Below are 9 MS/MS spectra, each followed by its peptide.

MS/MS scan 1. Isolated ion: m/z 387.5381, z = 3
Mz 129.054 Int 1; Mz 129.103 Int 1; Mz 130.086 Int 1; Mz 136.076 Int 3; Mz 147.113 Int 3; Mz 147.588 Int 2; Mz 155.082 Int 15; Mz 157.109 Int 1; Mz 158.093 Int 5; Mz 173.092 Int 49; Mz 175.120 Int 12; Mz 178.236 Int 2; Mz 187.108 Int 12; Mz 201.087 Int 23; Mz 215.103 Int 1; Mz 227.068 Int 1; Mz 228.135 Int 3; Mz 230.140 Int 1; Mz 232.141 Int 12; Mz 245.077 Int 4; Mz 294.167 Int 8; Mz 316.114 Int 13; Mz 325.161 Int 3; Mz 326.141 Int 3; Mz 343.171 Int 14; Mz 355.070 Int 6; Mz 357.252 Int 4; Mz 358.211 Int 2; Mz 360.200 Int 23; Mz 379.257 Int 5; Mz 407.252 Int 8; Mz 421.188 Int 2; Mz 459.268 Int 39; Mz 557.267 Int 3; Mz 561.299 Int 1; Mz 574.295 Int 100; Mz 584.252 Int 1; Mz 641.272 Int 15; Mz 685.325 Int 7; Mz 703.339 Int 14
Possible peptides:
1. RHIIGYMDR [90%]
Precursor mass error: +0.4 ppm
Share of listed intensity explained: 15%
Precursor neutral mass: 1159.592 Da
Labelled peaks:
Mz 129.054 Int 1 <?>; Mz 129.103 Int 1 <?>; Mz 130.086 Int 1 <?>; Mz 136.076 Int 3 <immonium Y>; Mz 147.113 Int 3 <?>; Mz 147.588 Int 2 <b2(2+)>; Mz 155.082 Int 15 <?>; Mz 157.109 Int 1 <y1-18>; Mz 158.093 Int 5 <y1-17>; Mz 173.092 Int 49 <?>; Mz 175.120 Int 12 <y1>; Mz 178.236 Int 2 <?>; Mz 187.108 Int 12 <?>; Mz 201.087 Int 23 <?>; Mz 215.103 Int 1 <?>; Mz 227.068 Int 1 <?>; Mz 228.135 Int 3 <?>; Mz 230.140 Int 1 <?>; Mz 232.141 Int 12 <?>; Mz 245.077 Int 4 <?>; Mz 294.167 Int 8 <b2>; Mz 316.114 Int 13 <?>; Mz 325.161 Int 3 <?>; Mz 326.141 Int 3 <?>; Mz 343.171 Int 14 <?>; Mz 355.070 Int 6 <?>; Mz 357.252 Int 4 <?>; Mz 358.211 Int 2 <?>; Mz 360.200 Int 23 <?>; Mz 379.257 Int 5 <a3>; Mz 407.252 Int 8 <b3>; Mz 421.188 Int 2 <y3>; Mz 459.268 Int 39 <?>; Mz 557.267 Int 3 <?>; Mz 561.299 Int 1 <?>; Mz 574.295 Int 100 <?>; Mz 584.252 Int 1 <y4>; Mz 641.272 Int 15 <y5>; Mz 685.325 Int 7 <?>; Mz 703.339 Int 14 <?>

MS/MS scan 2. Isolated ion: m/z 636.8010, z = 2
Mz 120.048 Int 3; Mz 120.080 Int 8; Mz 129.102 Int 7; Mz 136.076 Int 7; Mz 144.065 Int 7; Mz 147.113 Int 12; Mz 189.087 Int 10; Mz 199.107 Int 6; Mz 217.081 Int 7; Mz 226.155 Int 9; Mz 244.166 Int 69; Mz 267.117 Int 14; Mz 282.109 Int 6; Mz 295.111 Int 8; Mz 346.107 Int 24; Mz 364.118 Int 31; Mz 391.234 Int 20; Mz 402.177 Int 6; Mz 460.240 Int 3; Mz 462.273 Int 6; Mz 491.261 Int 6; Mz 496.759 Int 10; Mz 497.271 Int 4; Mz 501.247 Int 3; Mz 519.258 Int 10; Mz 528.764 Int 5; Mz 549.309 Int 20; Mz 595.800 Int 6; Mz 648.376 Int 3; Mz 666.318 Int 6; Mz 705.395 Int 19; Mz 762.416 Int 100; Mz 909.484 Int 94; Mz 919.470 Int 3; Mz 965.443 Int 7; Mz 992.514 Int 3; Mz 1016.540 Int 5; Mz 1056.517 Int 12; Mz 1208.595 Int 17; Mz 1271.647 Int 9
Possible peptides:
1. DTM[+15.9949]FGGVSAFPK [99%]
Precursor mass error: +1.4 ppm
Share of listed intensity explained: 81%
Precursor neutral mass: 1271.587 Da
Labelled peaks:
Mz 120.048 Int 3 <?>; Mz 120.080 Int 8 <immonium F>; Mz 129.102 Int 7 <y1-18>; Mz 136.076 Int 7 <?>; Mz 144.065 Int 7 <?>; Mz 147.113 Int 12 <y1>; Mz 189.087 Int 10 <a2>; Mz 199.107 Int 6 <?>; Mz 217.081 Int 7 <b2>; Mz 226.155 Int 9 <y2-18>; Mz 244.166 Int 69 <y2>; Mz 267.117 Int 14 <internal-M[+15.9949]F-28>; Mz 282.109 Int 6 <?>; Mz 295.111 Int 8 <internal-M[+15.9949]F>; Mz 346.107 Int 24 <b3-18>; Mz 364.118 Int 31 <b3>; Mz 391.234 Int 20 <y3>; Mz 402.177 Int 6 <?>; Mz 460.240 Int 3 <?>; Mz 462.273 Int 6 <y4>; Mz 491.261 Int 6 <?>; Mz 496.759 Int 10 <?>; Mz 497.271 Int 4 <?>; Mz 501.247 Int 3 <?>; Mz 519.258 Int 10 <?>; Mz 528.764 Int 5 <y10(2+)>; Mz 549.309 Int 20 <y5>; Mz 595.800 Int 6 <?>; Mz 648.376 Int 3 <y6>; Mz 666.318 Int 6 <?>; Mz 705.395 Int 19 <y7>; Mz 762.416 Int 100 <y8>; Mz 909.484 Int 94 <y9>; Mz 919.470 Int 3 <?>; Mz 965.443 Int 7 <b10-64>; Mz 992.514 Int 3 <?>; Mz 1016.540 Int 5 <?>; Mz 1056.517 Int 12 <y10>; Mz 1208.595 Int 17 <?>; Mz 1271.647 Int 9 <?>

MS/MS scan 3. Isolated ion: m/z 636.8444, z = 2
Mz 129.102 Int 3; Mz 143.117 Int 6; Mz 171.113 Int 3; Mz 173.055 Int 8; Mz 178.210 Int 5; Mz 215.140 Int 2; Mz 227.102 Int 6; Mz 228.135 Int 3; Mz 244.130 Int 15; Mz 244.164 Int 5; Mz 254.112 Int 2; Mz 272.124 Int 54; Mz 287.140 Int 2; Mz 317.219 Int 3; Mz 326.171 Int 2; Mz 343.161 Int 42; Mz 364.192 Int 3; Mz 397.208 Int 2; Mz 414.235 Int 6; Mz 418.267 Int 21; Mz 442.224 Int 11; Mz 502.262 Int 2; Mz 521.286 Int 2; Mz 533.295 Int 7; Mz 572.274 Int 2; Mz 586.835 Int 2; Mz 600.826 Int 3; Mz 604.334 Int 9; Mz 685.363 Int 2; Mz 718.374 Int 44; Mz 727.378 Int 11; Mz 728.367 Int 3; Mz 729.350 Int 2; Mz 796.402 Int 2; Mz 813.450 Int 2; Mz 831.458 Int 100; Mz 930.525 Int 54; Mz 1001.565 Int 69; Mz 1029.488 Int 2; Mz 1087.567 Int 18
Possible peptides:
1. DGVAVINADTGLK [99%]
Precursor mass error: +1.7 ppm
Share of listed intensity explained: 82%
Precursor neutral mass: 1271.674 Da
Labelled peaks:
Mz 129.102 Int 3 <y1-18>; Mz 143.117 Int 6 <internal-VA-28>; Mz 171.113 Int 3 <internal-VA>; Mz 173.055 Int 8 <b2>; Mz 178.210 Int 5 <?>; Mz 215.140 Int 2 <?>; Mz 227.102 Int 6 <?>; Mz 228.135 Int 3 <internal-IN>; Mz 244.130 Int 15 <a3>; Mz 244.164 Int 5 <?>; Mz 254.112 Int 2 <b3-18>; Mz 272.124 Int 54 <b3>; Mz 287.140 Int 2 <?>; Mz 317.219 Int 3 <y3>; Mz 326.171 Int 2 <?>; Mz 343.161 Int 42 <b4>; Mz 364.192 Int 3 <?>; Mz 397.208 Int 2 <?>; Mz 414.235 Int 6 <?>; Mz 418.267 Int 21 <y4>; Mz 442.224 Int 11 <?>; Mz 502.262 Int 2 <?>; Mz 521.286 Int 2 <?>; Mz 533.295 Int 7 <y5>; Mz 572.274 Int 2 <?>; Mz 586.835 Int 2 <?>; Mz 600.826 Int 3 <?>; Mz 604.334 Int 9 <y6>; Mz 685.363 Int 2 <?>; Mz 718.374 Int 44 <y7>; Mz 727.378 Int 11 <?>; Mz 728.367 Int 3 <?>; Mz 729.350 Int 2 <?>; Mz 796.402 Int 2 <?>; Mz 813.450 Int 2 <y8-18>; Mz 831.458 Int 100 <y8>; Mz 930.525 Int 54 <y9>; Mz 1001.565 Int 69 <y10>; Mz 1029.488 Int 2 <?>; Mz 1087.567 Int 18 <?>

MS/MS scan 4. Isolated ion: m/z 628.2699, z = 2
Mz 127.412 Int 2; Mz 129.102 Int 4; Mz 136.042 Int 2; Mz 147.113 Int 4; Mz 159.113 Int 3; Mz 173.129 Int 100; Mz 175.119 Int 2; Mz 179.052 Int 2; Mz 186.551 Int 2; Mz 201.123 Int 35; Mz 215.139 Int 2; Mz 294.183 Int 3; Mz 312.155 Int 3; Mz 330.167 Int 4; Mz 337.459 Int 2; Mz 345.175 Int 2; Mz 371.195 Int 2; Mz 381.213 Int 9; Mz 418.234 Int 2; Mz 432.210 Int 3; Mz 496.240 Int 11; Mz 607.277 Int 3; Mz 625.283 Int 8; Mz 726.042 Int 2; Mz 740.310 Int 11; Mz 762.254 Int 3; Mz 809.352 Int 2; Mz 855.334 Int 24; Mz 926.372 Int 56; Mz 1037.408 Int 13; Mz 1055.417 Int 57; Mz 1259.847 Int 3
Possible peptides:
1. SLEADDEDSFK [99%]
Precursor mass error: +0.0 ppm
Share of listed intensity explained: 91%
Precursor neutral mass: 1254.525 Da
Labelled peaks:
Mz 127.412 Int 2 <?>; Mz 129.102 Int 4 <y1-18>; Mz 136.042 Int 2 <?>; Mz 147.113 Int 4 <y1>; Mz 159.113 Int 3 <?>; Mz 173.129 Int 100 <a2>; Mz 175.119 Int 2 <?>; Mz 179.052 Int 2 <?>; Mz 186.551 Int 2 <?>; Mz 201.123 Int 35 <b2>; Mz 215.139 Int 2 <?>; Mz 294.183 Int 3 <y2>; Mz 312.155 Int 3 <b3-18>; Mz 330.167 Int 4 <b3>; Mz 337.459 Int 2 <?>; Mz 345.175 Int 2 <?>; Mz 371.195 Int 2 <?>; Mz 381.213 Int 9 <y3>; Mz 418.234 Int 2 <?>; Mz 432.210 Int 3 <?>; Mz 496.240 Int 11 <y4>; Mz 607.277 Int 3 <y5-18>; Mz 625.283 Int 8 <y5>; Mz 726.042 Int 2 <?>; Mz 740.310 Int 11 <y6>; Mz 762.254 Int 3 <?>; Mz 809.352 Int 2 <?>; Mz 855.334 Int 24 <y7>; Mz 926.372 Int 56 <y8>; Mz 1037.408 Int 13 <y9-18>; Mz 1055.417 Int 57 <y9>; Mz 1259.847 Int 3 <?>

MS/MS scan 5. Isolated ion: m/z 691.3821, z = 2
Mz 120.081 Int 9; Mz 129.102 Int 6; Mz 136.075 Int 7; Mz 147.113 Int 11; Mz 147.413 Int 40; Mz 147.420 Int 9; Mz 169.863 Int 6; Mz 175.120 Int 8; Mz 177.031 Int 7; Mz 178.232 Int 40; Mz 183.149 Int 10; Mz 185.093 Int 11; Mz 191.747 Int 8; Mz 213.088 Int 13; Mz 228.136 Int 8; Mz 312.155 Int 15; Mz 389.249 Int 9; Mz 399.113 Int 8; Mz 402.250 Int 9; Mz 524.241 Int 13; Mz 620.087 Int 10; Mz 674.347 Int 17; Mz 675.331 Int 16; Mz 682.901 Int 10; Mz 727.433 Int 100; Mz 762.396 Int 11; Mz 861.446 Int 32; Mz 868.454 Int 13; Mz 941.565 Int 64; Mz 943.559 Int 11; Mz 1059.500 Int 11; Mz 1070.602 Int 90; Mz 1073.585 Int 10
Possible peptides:
1. DPVETLPQIELK [90%]
Precursor mass error: -0.3 ppm
Share of listed intensity explained: 50%
Precursor neutral mass: 1380.750 Da
Labelled peaks:
Mz 120.081 Int 9 <?>; Mz 129.102 Int 6 <y1-18>; Mz 136.075 Int 7 <?>; Mz 147.113 Int 11 <y1>; Mz 147.413 Int 40 <?>; Mz 147.420 Int 9 <?>; Mz 169.863 Int 6 <?>; Mz 175.120 Int 8 <?>; Mz 177.031 Int 7 <?>; Mz 178.232 Int 40 <?>; Mz 183.149 Int 10 <?>; Mz 185.093 Int 11 <a2>; Mz 191.747 Int 8 <?>; Mz 213.088 Int 13 <b2>; Mz 228.136 Int 8 <?>; Mz 312.155 Int 15 <b3>; Mz 389.249 Int 9 <?>; Mz 399.113 Int 8 <?>; Mz 402.250 Int 9 <?>; Mz 524.241 Int 13 <b5-18>; Mz 620.087 Int 10 <?>; Mz 674.347 Int 17 <?>; Mz 675.331 Int 16 <?>; Mz 682.901 Int 10 <?>; Mz 727.433 Int 100 <y6>; Mz 762.396 Int 11 <?>; Mz 861.446 Int 32 <?>; Mz 868.454 Int 13 <?>; Mz 941.565 Int 64 <y8>; Mz 943.559 Int 11 <?>; Mz 1059.500 Int 11 <?>; Mz 1070.602 Int 90 <y9>; Mz 1073.585 Int 10 <?>

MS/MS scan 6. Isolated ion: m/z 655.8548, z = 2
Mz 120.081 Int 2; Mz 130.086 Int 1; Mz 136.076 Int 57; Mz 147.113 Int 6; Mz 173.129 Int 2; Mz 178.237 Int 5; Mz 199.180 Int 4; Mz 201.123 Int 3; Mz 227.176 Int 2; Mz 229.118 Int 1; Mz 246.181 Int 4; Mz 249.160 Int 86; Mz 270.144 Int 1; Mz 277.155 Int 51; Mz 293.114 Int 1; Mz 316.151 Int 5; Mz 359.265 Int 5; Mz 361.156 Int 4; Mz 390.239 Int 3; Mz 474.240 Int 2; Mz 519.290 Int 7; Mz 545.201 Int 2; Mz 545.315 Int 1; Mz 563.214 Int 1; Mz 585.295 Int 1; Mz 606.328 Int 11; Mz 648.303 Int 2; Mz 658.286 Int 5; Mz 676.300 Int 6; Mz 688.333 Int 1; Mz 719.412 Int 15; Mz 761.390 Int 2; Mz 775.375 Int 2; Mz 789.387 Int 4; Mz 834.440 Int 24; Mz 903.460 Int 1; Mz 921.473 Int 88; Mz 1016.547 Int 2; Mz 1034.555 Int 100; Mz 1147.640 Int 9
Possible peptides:
1. YLLSDLSC[+57.0215]LVK [99%]
Precursor mass error: -0.1 ppm
Share of listed intensity explained: 92%
Precursor neutral mass: 1309.695 Da
Labelled peaks:
Mz 120.081 Int 2 <?>; Mz 130.086 Int 1 <y1-17>; Mz 136.076 Int 57 <immonium Y>; Mz 147.113 Int 6 <y1>; Mz 173.129 Int 2 <internal-LS-28>; Mz 178.237 Int 5 <?>; Mz 199.180 Int 4 <internal-LL-28>; Mz 201.123 Int 3 <internal-LS>; Mz 227.176 Int 2 <internal-LL>; Mz 229.118 Int 1 <internal-DL>; Mz 246.181 Int 4 <y2>; Mz 249.160 Int 86 <a2>; Mz 270.144 Int 1 <?>; Mz 277.155 Int 51 <b2>; Mz 293.114 Int 1 <?>; Mz 316.151 Int 5 <internal-LSD>; Mz 359.265 Int 5 <y3>; Mz 361.156 Int 4 <internal-LSC[+57.0215]>; Mz 390.239 Int 3 <b3>; Mz 474.240 Int 2 <internal-LSC[+57.0215]L>; Mz 519.290 Int 7 <?>; Mz 545.201 Int 2 <?>; Mz 545.315 Int 1 <?>; Mz 563.214 Int 1 <?>; Mz 585.295 Int 1 <?>; Mz 606.328 Int 11 <y5>; Mz 648.303 Int 2 <?>; Mz 658.286 Int 5 <?>; Mz 676.300 Int 6 <?>; Mz 688.333 Int 1 <?>; Mz 719.412 Int 15 <y6>; Mz 761.390 Int 2 <?>; Mz 775.375 Int 2 <?>; Mz 789.387 Int 4 <?>; Mz 834.440 Int 24 <y7>; Mz 903.460 Int 1 <y8-18>; Mz 921.473 Int 88 <y8>; Mz 1016.547 Int 2 <y9-18>; Mz 1034.555 Int 100 <y9>; Mz 1147.640 Int 9 <y10>

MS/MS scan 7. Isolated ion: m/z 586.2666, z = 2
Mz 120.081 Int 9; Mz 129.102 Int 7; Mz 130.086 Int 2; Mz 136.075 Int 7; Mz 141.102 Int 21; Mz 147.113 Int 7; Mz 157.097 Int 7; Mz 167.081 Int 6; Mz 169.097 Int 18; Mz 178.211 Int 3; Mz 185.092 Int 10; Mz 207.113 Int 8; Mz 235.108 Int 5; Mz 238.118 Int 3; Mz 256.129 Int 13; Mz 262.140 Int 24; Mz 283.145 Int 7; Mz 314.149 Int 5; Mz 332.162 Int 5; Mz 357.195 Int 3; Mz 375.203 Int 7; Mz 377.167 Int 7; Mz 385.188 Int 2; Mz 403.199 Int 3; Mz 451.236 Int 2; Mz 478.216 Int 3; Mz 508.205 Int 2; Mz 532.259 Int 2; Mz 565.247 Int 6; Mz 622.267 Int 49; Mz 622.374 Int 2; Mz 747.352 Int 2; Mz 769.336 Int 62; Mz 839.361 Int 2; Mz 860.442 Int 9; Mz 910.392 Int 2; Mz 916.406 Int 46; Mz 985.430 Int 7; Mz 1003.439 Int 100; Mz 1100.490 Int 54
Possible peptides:
1. APSFFGSTDDK [99%]
Precursor mass error: -0.6 ppm
Share of listed intensity explained: 93%
Precursor neutral mass: 1170.519 Da
Labelled peaks:
Mz 120.081 Int 9 <immonium F>; Mz 129.102 Int 7 <y1-18>; Mz 130.086 Int 2 <y1-17>; Mz 136.075 Int 7 <?>; Mz 141.102 Int 21 <a2>; Mz 147.113 Int 7 <y1>; Mz 157.097 Int 7 <internal-PS-28>; Mz 167.081 Int 6 <internal-PS-18>; Mz 169.097 Int 18 <b2>; Mz 178.211 Int 3 <?>; Mz 185.092 Int 10 <internal-PS>; Mz 207.113 Int 8 <internal-SF-28>; Mz 235.108 Int 5 <internal-SF>; Mz 238.118 Int 3 <b3-18>; Mz 256.129 Int 13 <b3>; Mz 262.140 Int 24 <y2>; Mz 283.145 Int 7 <?>; Mz 314.149 Int 5 <internal-PSF-18>; Mz 332.162 Int 5 <internal-PSF>; Mz 357.195 Int 3 <?>; Mz 375.203 Int 7 <a4>; Mz 377.167 Int 7 <y3>; Mz 385.188 Int 2 <b4-18>; Mz 403.199 Int 3 <b4>; Mz 451.236 Int 2 <?>; Mz 478.216 Int 3 <y4>; Mz 508.205 Int 2 <?>; Mz 532.259 Int 2 <b5-18>; Mz 565.247 Int 6 <y5>; Mz 622.267 Int 49 <y6>; Mz 622.374 Int 2 <?>; Mz 747.352 Int 2 <?>; Mz 769.336 Int 62 <y7>; Mz 839.361 Int 2 <?>; Mz 860.442 Int 9 <?>; Mz 910.392 Int 2 <b9>; Mz 916.406 Int 46 <y8>; Mz 985.430 Int 7 <y9-18>; Mz 1003.439 Int 100 <y9>; Mz 1100.490 Int 54 <y10>

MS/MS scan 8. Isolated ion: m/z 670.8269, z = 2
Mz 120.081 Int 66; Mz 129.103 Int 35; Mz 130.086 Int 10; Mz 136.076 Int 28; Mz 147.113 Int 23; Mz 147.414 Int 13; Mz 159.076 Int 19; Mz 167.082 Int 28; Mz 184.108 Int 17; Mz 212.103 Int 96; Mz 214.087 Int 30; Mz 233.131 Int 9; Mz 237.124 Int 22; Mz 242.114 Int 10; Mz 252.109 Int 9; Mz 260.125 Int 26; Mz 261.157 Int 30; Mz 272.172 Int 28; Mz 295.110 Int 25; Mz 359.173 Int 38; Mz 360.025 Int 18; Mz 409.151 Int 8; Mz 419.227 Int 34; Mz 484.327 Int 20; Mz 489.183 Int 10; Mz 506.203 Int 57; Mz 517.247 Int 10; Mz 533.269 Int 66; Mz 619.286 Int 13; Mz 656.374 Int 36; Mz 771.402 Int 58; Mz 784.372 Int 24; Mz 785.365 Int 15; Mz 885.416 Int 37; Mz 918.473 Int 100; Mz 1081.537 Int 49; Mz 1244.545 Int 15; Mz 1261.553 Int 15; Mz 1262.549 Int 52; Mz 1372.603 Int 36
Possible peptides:
1. SATYFDGDLVPR [99%]
Precursor mass error: -1.2 ppm
Share of listed intensity explained: 36%
Precursor neutral mass: 1339.639 Da
Labelled peaks:
Mz 120.081 Int 66 <immonium F>; Mz 129.103 Int 35 <?>; Mz 130.086 Int 10 <?>; Mz 136.076 Int 28 <immonium Y>; Mz 147.113 Int 23 <?>; Mz 147.414 Int 13 <?>; Mz 159.076 Int 19 <b2>; Mz 167.082 Int 28 <?>; Mz 184.108 Int 17 <?>; Mz 212.103 Int 96 <?>; Mz 214.087 Int 30 <?>; Mz 233.131 Int 9 <?>; Mz 237.124 Int 22 <?>; Mz 242.114 Int 10 <b3-18>; Mz 252.109 Int 9 <?>; Mz 260.125 Int 26 <b3>; Mz 261.157 Int 30 <?>; Mz 272.172 Int 28 <y2>; Mz 295.110 Int 25 <?>; Mz 359.173 Int 38 <?>; Mz 360.025 Int 18 <?>; Mz 409.151 Int 8 <?>; Mz 419.227 Int 34 <?>; Mz 484.327 Int 20 <y4>; Mz 489.183 Int 10 <?>; Mz 506.203 Int 57 <?>; Mz 517.247 Int 10 <?>; Mz 533.269 Int 66 <?>; Mz 619.286 Int 13 <?>; Mz 656.374 Int 36 <y6>; Mz 771.402 Int 58 <y7>; Mz 784.372 Int 24 <?>; Mz 785.365 Int 15 <?>; Mz 885.416 Int 37 <?>; Mz 918.473 Int 100 <y8>; Mz 1081.537 Int 49 <y9>; Mz 1244.545 Int 15 <?>; Mz 1261.553 Int 15 <?>; Mz 1262.549 Int 52 <?>; Mz 1372.603 Int 36 <?>

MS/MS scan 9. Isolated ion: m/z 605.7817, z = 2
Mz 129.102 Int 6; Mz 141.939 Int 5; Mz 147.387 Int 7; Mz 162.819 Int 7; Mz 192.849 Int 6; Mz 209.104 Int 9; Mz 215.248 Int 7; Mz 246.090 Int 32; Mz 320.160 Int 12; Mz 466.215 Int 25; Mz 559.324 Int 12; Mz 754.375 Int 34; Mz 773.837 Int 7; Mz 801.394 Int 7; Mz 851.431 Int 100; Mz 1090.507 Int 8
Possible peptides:
1. MNNPPAFYEK [90%]
Precursor mass error: +0.0 ppm
Share of listed intensity explained: 65%
Precursor neutral mass: 1209.549 Da
Labelled peaks:
Mz 129.102 Int 6 <y1-18>; Mz 141.939 Int 5 <?>; Mz 147.387 Int 7 <?>; Mz 162.819 Int 7 <?>; Mz 192.849 Int 6 <?>; Mz 209.104 Int 9 <?>; Mz 215.248 Int 7 <?>; Mz 246.090 Int 32 <b2>; Mz 320.160 Int 12 <y5-18(2+)>; Mz 466.215 Int 25 <?>; Mz 559.324 Int 12 <?>; Mz 754.375 Int 34 <y6>; Mz 773.837 Int 7 <?>; Mz 801.394 Int 7 <?>; Mz 851.431 Int 100 <y7>; Mz 1090.507 Int 8 <?>

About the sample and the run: The study covers Spodoptera frugiperda and Trichoplusia ni. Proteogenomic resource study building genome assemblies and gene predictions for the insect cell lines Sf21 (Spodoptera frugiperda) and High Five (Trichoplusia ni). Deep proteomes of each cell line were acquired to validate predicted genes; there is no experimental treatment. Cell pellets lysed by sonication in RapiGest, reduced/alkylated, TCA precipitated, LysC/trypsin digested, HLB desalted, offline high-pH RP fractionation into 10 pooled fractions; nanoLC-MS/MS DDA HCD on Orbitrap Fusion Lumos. The peptides result from digestion with trypsin. These are deconvoluted peaks, so an ion of higher charge, the precursor included, can appear at its 1+ m/z.